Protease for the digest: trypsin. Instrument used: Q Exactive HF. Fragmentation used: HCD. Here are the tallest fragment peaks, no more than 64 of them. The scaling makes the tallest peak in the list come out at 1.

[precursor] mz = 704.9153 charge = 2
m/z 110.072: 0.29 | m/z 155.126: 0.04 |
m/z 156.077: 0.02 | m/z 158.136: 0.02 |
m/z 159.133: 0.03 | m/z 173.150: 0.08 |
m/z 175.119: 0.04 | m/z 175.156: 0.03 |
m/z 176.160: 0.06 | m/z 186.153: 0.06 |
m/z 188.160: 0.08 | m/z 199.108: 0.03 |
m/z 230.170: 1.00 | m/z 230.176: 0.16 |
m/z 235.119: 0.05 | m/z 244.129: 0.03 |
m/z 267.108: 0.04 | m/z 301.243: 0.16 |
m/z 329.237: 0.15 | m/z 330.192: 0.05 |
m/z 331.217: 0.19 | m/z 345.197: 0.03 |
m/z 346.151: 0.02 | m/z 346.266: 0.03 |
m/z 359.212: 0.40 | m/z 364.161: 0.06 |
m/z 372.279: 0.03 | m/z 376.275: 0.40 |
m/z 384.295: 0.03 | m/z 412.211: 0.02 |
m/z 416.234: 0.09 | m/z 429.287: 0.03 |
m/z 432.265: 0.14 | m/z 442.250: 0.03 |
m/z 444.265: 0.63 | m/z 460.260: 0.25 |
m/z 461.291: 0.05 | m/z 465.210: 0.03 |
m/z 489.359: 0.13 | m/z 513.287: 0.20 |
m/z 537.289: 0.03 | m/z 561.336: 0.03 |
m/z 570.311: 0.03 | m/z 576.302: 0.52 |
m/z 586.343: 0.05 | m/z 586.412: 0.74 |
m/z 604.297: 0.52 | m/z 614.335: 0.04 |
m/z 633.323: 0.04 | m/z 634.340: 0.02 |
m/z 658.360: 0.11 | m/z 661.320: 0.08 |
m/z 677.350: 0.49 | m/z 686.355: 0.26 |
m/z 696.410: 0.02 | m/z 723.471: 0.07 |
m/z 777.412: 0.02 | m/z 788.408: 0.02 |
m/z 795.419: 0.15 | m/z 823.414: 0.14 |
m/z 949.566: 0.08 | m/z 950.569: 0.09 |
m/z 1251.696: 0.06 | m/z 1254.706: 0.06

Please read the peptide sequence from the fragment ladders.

Taking the precursor at m/z 704.9153 with its charge of 2+, we get a neutral mass of 1407.816 Da.

The y series goes from the C-terminus, and its starting value is water plus a proton (19.018):
y1 376.275: +357.257 = K(+229.16)
y2 489.359: +113.084 = L/I
y3 586.412: +97.053 = P
y4 723.471: +137.059 = H
y6 949.566: +226.095 = possibly E + P (order not shown)
The last y ion falls 459.26 short of MH+, which corresponds to possibly E + T, or M + V, after taking off the terminal +229.16 (order not shown)

From the N-terminus, the b series, with one proton (1.007) as its origin:
b1 359.212: +358.205 = E with the terminal +229.16
b2 460.260: +101.048 = T
b4 686.355: +226.095 = possibly E + P (order not shown)
b5 823.414: +137.059 = H
Remaining mass between the last b ion and MH+ - H2O: 567.40 = a gap of unknown composition

So far the sequence reads [TMT6plex]-ET<gap 226.095>HPLK[TMT6plex], with masses in place of the unread parts. L = Leu or Ile.

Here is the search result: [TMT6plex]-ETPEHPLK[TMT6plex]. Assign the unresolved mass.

The gap of 226.095 is PE, calculated 226.095.
Calculated mass 1407.813 Da; observed 1407.816 Da.

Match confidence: secure
Matched peaks: whole tag 230.17, y3 586.41, y1 376.28, b1 359.21, Imm-H 110.07, b4 686.36, b2 460.26, a1 331.22, a5 795.42, a2 432.27, b5 823.41, y2 489.36, a4 658.36, y6 isotope 950.57, y6 949.57, y4 723.47, internal-PEH 364.16, internal-TPEH 465.21, b2-H2O 442.25, internal-PEH-H2O 346.15, b5²⁺ 412.21